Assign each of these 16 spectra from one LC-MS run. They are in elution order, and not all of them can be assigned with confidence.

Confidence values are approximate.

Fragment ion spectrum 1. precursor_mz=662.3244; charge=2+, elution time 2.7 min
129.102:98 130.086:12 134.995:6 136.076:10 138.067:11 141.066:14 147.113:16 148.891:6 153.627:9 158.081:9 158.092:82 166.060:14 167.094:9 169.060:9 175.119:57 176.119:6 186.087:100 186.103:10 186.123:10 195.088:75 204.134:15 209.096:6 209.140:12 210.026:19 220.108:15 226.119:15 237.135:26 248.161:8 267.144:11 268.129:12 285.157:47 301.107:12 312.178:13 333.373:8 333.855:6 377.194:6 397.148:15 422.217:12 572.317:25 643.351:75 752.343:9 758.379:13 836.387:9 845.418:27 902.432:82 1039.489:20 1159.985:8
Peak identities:
186.087,b_2
158.092,a_2
902.432,y_10
643.351,y_7
195.088,internal HG
175.119,y_1
285.157,b_3
845.418,y_9
237.135,internal VH
572.317,y_6
1039.489,y_11
397.148,internal HGSD
758.379,y_8
209.140,internal VH-CO
268.129,b_3-NH3
422.217,b_4
267.144,b_3-H2O
169.060,b_2-NH3
752.343,b_8
167.094,internal HG-CO
Shortlist:
  NAVHGSDAPASAAR 0.99
Calculated mass: 1322.6327 Da
Bond coverage: 8 of 13

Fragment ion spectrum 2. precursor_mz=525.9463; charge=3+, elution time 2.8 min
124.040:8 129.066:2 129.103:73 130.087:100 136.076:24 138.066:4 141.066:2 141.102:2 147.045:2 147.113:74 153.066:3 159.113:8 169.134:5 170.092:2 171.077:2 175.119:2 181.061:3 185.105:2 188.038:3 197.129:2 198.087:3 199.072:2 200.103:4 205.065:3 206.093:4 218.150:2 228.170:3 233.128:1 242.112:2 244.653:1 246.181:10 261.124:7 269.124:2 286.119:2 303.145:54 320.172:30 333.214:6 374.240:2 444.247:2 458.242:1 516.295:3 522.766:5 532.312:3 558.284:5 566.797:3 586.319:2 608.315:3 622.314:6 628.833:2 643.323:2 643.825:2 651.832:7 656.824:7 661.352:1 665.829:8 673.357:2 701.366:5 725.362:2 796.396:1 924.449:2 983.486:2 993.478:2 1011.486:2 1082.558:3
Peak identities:
130.087,y_1-NH3
147.113,y_1
129.103,y_1-H2O
303.145,b_2-NH3
320.172,b_2
136.076,immonium Y
246.181,y_2
665.829,b_11++
656.824,b_11-H2O++
622.314,b_10++
333.214,y_3
558.284,b_9++
169.134,internal PV-CO
522.766,b_8++
200.103,internal AQ
532.312,y_5
228.170,y_2-H2O
516.295,b_4
628.833,y_11++
197.129,internal PV
444.247,y_4-NH3
725.362,internal PVNREE
458.242,b_7++
661.352,y_6
Shortlist:
  YRPVNREEAQSVK 0.99
Calculated mass: 1574.8165 Da
Bond coverage: 8 of 12

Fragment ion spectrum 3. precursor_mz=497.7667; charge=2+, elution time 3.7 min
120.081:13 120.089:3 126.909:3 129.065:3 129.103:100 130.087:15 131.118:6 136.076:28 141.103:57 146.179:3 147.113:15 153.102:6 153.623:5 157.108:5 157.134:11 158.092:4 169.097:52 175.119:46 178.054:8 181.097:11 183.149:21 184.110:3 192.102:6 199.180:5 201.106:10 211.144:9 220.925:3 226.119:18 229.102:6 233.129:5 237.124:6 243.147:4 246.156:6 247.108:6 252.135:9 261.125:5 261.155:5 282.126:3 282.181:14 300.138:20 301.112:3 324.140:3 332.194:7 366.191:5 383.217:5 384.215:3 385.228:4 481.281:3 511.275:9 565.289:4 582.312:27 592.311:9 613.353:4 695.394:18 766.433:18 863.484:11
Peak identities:
175.119,y_1
582.312,y_5
300.138,b_3
766.433,y_7
695.394,y_6
282.181,internal PAL
863.484,y_8
201.106,a_2
511.275,y_4
246.156,y_2
229.102,b_2
157.108,y_1-H2O
383.217,y_3
366.191,y_3-NH3
565.289,y_5-NH3
158.092,y_1-NH3
481.281,internal PALAQ
282.126,b_3-H2O
Shortlist:
  MPALAQHAR 0.99
Calculated mass: 993.5178 Da
Bond coverage: 8 of 8

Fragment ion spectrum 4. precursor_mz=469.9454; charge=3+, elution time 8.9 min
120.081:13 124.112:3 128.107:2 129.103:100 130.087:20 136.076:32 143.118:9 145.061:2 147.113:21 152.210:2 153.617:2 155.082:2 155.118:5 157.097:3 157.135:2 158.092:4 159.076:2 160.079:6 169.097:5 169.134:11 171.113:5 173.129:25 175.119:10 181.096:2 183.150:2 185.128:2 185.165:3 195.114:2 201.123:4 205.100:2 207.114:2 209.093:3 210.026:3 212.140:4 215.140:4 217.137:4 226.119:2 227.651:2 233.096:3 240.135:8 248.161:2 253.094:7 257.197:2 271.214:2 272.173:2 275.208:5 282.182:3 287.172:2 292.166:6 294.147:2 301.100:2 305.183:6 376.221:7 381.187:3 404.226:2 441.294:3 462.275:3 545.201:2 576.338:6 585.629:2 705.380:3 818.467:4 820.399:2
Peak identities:
129.103,y_1-H2O
136.076,immonium Y
147.113,y_1
130.087,y_1-NH3
376.221,y_4
305.183,y_3
576.338,y_6
169.097,b_2-NH3
818.467,y_8
705.380,y_7
282.182,b_3-NH3
462.275,b_4
248.161,y_2
287.172,y_3-H2O
271.214,a_3
Shortlist:
  KGIYKLETVAGTK 0.99
Calculated mass: 1406.8133 Da
Bond coverage: 8 of 12

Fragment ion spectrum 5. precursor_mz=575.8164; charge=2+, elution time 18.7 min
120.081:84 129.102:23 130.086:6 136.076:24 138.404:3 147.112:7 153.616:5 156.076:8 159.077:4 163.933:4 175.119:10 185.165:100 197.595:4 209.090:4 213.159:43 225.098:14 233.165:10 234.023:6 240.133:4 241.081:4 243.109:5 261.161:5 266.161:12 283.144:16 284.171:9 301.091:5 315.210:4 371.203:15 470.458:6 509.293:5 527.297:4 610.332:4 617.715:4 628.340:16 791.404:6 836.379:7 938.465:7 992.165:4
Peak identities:
185.165,a_2
120.081,immonium F
213.159,b_2
136.076,immonium Y
129.102,y_1-H2O
628.340,y_6
371.203,y_3
225.098,internal SH
266.161,y_2-H2O
233.165,internal LF-CO
284.171,y_2
147.112,y_1
938.465,y_8
130.086,y_1-NH3
791.404,y_7
261.161,internal LF
527.297,y_5
610.332,y_6-H2O
159.077,internal TG
Shortlist:
  VLFYTGVSHK 0.99
Calculated mass: 1149.6182 Da
Bond coverage: 7 of 9

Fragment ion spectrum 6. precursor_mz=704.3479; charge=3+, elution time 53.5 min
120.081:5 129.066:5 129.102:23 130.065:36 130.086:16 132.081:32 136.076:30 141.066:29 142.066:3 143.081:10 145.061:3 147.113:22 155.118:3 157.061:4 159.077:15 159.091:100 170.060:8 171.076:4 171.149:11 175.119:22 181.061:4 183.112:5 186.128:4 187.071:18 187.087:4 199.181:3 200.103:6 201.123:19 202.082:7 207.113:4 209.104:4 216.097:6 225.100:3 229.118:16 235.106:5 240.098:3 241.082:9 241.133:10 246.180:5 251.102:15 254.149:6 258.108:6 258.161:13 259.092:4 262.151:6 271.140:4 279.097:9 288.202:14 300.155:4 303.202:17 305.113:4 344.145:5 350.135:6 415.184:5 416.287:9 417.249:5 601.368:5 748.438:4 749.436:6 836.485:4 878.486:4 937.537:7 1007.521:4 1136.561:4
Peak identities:
136.076,immonium Y
129.102,y_1-H2O
147.113,y_1
187.071,b_2
303.202,y_3
130.086,y_1-NH3
159.077,a_2
416.287,y_4
937.537,y_9
350.135,internal DYA
246.180,y_2
415.184,b_4
344.145,internal DID
300.155,b_3
836.485,y_8
Shortlist:
  ADIDYATSEAHTTYGVIGVK 0.90
Calculated mass: 2110.0219 Da
Bond coverage: 9 of 19

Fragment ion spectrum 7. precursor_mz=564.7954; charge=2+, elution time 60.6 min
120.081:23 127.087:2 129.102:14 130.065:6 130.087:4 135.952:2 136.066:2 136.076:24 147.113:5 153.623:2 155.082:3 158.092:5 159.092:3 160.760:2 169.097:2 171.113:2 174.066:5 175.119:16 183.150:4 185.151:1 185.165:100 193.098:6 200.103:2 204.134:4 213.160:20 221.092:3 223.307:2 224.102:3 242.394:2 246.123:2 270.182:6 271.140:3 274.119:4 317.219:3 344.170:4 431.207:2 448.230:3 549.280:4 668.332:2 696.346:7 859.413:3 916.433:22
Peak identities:
185.165,a_2
136.076,immonium Y
120.081,immonium F
916.433,y_7
213.160,b_2
175.119,y_1
696.346,y_5
270.182,b_3
193.098,internal GY-CO
158.092,y_1-NH3
549.280,y_4
274.119,internal SW
344.170,y_2-NH3
159.092,immonium W
448.230,y_3
859.413,y_6
221.092,internal GY
246.123,internal SW-CO
431.207,y_3-NH3
171.113,internal IG
Shortlist:
  VIGYFTSWR 0.99
Calculated mass: 1127.5764 Da
Bond coverage: 6 of 8

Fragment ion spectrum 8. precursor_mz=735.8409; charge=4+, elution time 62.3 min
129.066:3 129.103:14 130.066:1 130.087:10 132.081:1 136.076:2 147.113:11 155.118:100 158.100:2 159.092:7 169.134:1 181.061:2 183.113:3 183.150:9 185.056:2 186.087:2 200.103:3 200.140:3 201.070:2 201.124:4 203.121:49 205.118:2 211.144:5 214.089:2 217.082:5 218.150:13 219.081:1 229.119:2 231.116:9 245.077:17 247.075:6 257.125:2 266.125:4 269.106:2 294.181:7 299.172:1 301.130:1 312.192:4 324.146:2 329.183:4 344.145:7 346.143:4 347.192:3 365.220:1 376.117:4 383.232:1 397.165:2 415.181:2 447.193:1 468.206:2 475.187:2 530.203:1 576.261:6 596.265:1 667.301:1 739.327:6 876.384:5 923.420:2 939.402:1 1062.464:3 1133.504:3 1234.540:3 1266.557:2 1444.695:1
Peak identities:
203.121,a_2
129.103,y_1-H2O
218.150,y_2
147.113,y_1
130.087,y_1-NH3
231.116,b_2
159.092,immonium W
294.181,internal PLT-H2O
344.145,internal DEV
576.261,y_6
739.327,y_7
876.384,y_8
312.192,internal PLT
346.143,b_3
201.124,y_2-NH3
376.117,internal MDE
329.183,y_3-H2O
200.103,internal AAG
1234.540,y_11
200.140,y_2-H2O
347.192,y_3
1133.504,y_10
1062.464,y_9
475.187,b_4
415.181,internal DEVA
397.165,internal QMH
257.125,internal AGQ
136.076,immonium Y
468.206,internal AQMH
299.172,internal VAQ
1444.695,y_13
383.232,internal PLTA
447.193,a_4
Shortlist:
  VMDEVAQMHQAAGQPLTAWHYGGDEAK 0.99
Calculated mass: 2939.3331 Da
Bond coverage: 13 of 26

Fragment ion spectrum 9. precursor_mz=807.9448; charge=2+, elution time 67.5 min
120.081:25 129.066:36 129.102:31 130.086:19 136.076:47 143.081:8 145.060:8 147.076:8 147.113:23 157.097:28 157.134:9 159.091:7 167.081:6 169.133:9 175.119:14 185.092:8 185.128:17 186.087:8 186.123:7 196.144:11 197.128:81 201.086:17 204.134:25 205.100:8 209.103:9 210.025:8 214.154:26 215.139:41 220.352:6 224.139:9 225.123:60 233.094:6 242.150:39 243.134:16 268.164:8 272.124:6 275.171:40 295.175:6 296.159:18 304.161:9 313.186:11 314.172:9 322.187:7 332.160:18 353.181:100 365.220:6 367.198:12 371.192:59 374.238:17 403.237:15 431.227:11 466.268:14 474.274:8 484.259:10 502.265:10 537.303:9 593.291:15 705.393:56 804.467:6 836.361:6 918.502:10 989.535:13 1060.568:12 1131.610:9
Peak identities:
353.181,b_3-H2O
197.128,internal VP
225.123,b_2-H2O
371.192,b_3
705.393,y_7
215.139,a_2
275.171,y_3
242.150,internal IQ
129.066,internal AG
129.102,y_1-H2O
157.097,internal PS-CO
214.154,internal IQ-CO
204.134,y_2
120.081,immonium F
147.113,y_1
130.086,y_1-NH3
332.160,internal PSF
185.128,internal IA
374.238,y_4
243.134,b_2
466.268,b_4-H2O
989.535,y_10
1060.568,y_11
431.227,internal VPSF
313.186,internal QIA
502.265,internal PSFVA
918.502,y_9
1131.610,y_12
537.303,b_5-H2O
157.134,internal IA-CO
169.133,internal VP-CO
186.087,internal AN
143.081,internal AA
185.092,internal PS
186.123,y_2-H2O
167.081,internal PS-H2O
804.467,y_8
Shortlist:
  EIQIAAANVPSFVAGK 0.99
Calculated mass: 1613.8777 Da
Bond coverage: 12 of 15

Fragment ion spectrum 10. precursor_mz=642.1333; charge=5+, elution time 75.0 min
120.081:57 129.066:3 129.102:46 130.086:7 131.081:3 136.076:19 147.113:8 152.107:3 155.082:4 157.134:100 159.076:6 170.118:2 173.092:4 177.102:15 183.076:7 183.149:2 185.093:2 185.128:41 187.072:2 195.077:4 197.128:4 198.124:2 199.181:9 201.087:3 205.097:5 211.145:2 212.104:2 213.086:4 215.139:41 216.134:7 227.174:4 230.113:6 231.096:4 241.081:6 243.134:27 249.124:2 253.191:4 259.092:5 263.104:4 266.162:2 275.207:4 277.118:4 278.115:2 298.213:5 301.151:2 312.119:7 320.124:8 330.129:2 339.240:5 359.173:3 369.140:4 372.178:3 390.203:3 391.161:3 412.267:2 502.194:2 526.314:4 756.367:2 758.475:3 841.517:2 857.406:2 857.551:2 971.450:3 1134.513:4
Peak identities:
157.134,a_2
120.081,immonium F
129.102,y_1-H2O
185.128,b_2
215.139,internal LE-CO
243.134,internal LE
136.076,immonium Y
177.102,internal GF-CO
199.181,internal LL-CO
320.124,internal GFD
147.113,y_1
130.086,y_1-NH3
312.119,internal EEA-H2O
183.076,internal EA-H2O
216.134,internal SK
159.076,internal AS
241.081,internal EE-H2O
205.097,internal GF
259.092,internal EE
339.240,internal KPL
298.213,b_3
227.174,internal LL
1134.513,y_9
526.314,y_4
231.096,internal EE-CO
275.207,y_2
277.118,internal FE
173.092,internal EA-CO
263.104,internal FD
971.450,y_8
391.161,internal AGFD
201.087,internal EA
390.203,internal FEL
131.081,internal AS-CO
372.178,internal LEE
129.066,internal AG
183.149,internal PL-CO
412.267,y_3
857.406,y_7
756.367,y_6
266.162,internal HK
187.072,internal DA
278.115,internal YN
249.124,internal FE-CO
198.124,y_3-NH3++
330.129,internal EEA
211.145,internal PL
Shortlist:
  ALLEEAGFDASKPLKFELLYNTDDNHKK 0.90
Calculated mass: 3205.6295 Da
Bond coverage: 10 of 27

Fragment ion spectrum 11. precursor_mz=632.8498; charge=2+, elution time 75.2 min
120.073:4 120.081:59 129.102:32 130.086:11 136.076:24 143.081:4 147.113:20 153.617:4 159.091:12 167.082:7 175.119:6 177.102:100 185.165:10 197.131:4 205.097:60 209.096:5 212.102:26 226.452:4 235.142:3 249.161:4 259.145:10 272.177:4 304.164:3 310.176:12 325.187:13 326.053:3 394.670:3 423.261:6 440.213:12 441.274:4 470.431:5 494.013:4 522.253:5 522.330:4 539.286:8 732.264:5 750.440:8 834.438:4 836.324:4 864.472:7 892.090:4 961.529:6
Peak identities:
177.102,a_2
205.097,b_2
120.081,immonium F
129.102,y_1-H2O
212.102,internal PN
136.076,immonium Y
147.113,y_1
325.187,internal PNL
440.213,internal PNLD
310.176,y_2
130.086,y_1-NH3
750.440,y_6
539.286,internal PNLDV
864.472,y_7
423.261,y_3
961.529,y_8
522.330,y_4
304.164,b_3
Shortlist:
  GFVPNLDVIYK 0.99
Calculated mass: 1263.6863 Da
Bond coverage: 8 of 10

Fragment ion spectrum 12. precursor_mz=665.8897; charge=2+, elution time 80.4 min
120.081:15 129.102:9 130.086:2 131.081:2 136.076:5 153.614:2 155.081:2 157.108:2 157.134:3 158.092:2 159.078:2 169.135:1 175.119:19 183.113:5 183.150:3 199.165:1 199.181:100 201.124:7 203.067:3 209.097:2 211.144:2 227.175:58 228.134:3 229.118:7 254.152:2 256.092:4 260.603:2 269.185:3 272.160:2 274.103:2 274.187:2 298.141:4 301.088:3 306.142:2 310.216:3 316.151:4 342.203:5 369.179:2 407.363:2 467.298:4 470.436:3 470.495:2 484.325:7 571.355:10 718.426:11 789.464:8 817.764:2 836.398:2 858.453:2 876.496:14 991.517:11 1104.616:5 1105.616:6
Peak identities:
199.181,a_2
227.175,b_2
175.119,y_1
120.081,immonium F
876.496,y_8
718.426,y_6
991.517,y_9
571.355,y_5
789.464,y_7
201.124,internal LD-CO
484.325,y_4
229.118,internal LD
1105.616,y_10 M+1
1104.616,y_10
342.203,internal LLD
316.151,internal LDS
298.141,internal LDS-H2O
256.092,internal DSA-H2O
467.298,y_4-NH3
183.150,internal PI-CO
203.067,internal DS
274.187,y_2
131.081,internal SA-CO
158.092,y_1-NH3
274.103,internal DSA
211.144,internal PI
157.108,y_1-H2O
159.078,internal SA
Shortlist:
  LLLDSAFSPIVR 0.99
Calculated mass: 1329.7656 Da
Bond coverage: 9 of 11

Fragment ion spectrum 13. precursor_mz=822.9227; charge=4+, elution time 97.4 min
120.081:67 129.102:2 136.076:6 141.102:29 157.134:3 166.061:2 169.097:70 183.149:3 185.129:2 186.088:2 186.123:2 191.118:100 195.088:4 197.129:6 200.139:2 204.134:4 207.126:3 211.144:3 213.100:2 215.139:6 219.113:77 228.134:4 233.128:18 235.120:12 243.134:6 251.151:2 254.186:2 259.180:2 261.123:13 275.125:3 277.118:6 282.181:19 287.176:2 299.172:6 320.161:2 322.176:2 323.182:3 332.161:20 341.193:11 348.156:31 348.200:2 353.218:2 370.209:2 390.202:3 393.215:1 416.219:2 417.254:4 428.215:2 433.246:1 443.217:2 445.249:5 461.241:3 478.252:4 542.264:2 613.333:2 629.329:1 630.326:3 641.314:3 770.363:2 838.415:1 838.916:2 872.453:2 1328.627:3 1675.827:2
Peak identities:
191.118,a_2
219.113,b_2
169.097,internal PA
120.081,immonium F
348.156,b_3
141.102,internal PA-CO
332.161,internal PYA
282.181,internal LPA
233.128,internal PY-CO
261.123,internal PY
235.120,internal PH
341.193,y_3
299.172,internal AIN
136.076,immonium Y
243.134,internal EL
277.118,internal FE
215.139,internal TL
197.129,internal TL-H2O
228.134,internal IN
204.134,y_2
478.252,y_4
195.088,internal HG
211.144,internal LP
641.314,y_5
157.134,internal AL-CO
461.241,b_4
630.326,internal PYAINA
323.182,y_3-H2O
275.125,internal HH
207.126,internal PH-CO
1328.627,y_11
390.202,internal FEL
183.149,internal LP-CO
613.333,internal PALPYA
185.129,internal AL
129.102,y_1-H2O
1675.827,y_14
200.139,internal IN-CO
186.123,y_2-H2O
320.161,a_3
838.916,y_14++ M+1
370.209,internal AINA
770.363,y_6
186.088,internal NA
251.151,internal HI
428.215,internal NALE
629.329,b_6
838.415,y_14++
433.246,a_4
Shortlist:
  AFELPALPYAINALEPHISQETLEYHHGK 0.90
Calculated mass: 3287.6615 Da
Bond coverage: 11 of 28

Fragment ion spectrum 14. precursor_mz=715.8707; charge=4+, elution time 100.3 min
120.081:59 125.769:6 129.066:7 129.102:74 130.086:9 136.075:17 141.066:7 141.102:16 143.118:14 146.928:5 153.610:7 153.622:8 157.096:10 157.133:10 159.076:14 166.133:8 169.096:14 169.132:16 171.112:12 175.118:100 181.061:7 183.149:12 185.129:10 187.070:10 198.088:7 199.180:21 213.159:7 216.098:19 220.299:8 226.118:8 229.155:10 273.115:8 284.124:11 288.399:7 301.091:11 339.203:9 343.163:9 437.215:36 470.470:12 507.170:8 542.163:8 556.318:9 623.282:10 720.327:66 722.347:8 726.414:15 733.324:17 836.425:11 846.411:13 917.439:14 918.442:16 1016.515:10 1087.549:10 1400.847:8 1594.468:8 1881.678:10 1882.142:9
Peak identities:
175.118,y_1
720.327,y_6
120.081,immonium F
437.215,y_3
733.324,b_7
918.442,b_9 M+1
917.439,b_9
846.411,b_8
284.124,internal PAD
1016.515,b_10
623.282,y_5
1087.549,b_11
722.347,y_13-NH3++
273.115,y_2-NH3
Shortlist:
  DRGEGFALAVAANKLEVLASQPADFDR 0.90
Calculated mass: 2859.4515 Da
Bond coverage: 9 of 26

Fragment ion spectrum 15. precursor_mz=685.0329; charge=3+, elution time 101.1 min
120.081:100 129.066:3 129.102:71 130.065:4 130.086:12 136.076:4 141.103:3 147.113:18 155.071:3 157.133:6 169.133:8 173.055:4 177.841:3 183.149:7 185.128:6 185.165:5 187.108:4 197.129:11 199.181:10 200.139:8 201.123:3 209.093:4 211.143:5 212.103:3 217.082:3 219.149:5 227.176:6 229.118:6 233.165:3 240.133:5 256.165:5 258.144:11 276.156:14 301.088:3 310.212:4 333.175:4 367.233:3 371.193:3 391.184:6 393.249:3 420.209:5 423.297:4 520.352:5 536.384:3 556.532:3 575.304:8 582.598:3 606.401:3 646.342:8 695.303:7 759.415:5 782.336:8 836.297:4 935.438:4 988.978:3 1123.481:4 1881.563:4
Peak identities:
120.081,immonium F
129.102,y_1-H2O
147.113,y_1
276.156,y_2
130.086,y_1-NH3
258.144,y_2-H2O
575.304,y_5
646.342,y_6
391.184,y_3
256.165,internal LAA
371.193,internal AALD
Shortlist:
  KDQFISSELFVLAALDEK 0.90
Calculated mass: 2052.0779 Da
Bond coverage: 5 of 17

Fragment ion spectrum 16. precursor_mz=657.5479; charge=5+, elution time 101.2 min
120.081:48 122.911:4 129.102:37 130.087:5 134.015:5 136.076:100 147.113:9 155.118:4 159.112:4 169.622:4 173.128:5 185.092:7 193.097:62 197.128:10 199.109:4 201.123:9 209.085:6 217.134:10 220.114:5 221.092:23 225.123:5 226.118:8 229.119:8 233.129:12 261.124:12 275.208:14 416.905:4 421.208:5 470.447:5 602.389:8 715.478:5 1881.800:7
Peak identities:
136.076,immonium Y
193.097,a_2
120.081,immonium F
129.102,y_1-H2O
221.092,b_2
275.208,y_2
233.129,internal PY-CO
261.124,internal PY
147.113,y_1
201.123,internal LS
229.119,internal VE
602.389,y_5
185.092,internal SP
421.208,b_4
173.128,internal LS-CO
130.087,y_1-NH3
715.478,y_6
Shortlist:
  GYLSPYFVNKPETGSVELDDPFILLVDKK 0.60

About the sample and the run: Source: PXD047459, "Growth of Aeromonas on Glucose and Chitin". The study covers Aeromonas bestiarum and Aeromonas rivuli. Cell pellets were lysed with beads and sonication; proteins from cells or supernatant were TCA precipitated, reduced, alkylated and trypsin digested, then HLB desalted. NanoLC C18 with a 240 min gradient on a Q Exactive Plus, DDA top10 HCD, duplicate injections. Experimental condition: strain: DSM 13956; material: culture supernatant (secretome); medium: M9 minimal medium with amorphous chitin 0.5 g/L. Digestion: trypsin. Fragmentation mode: HCD.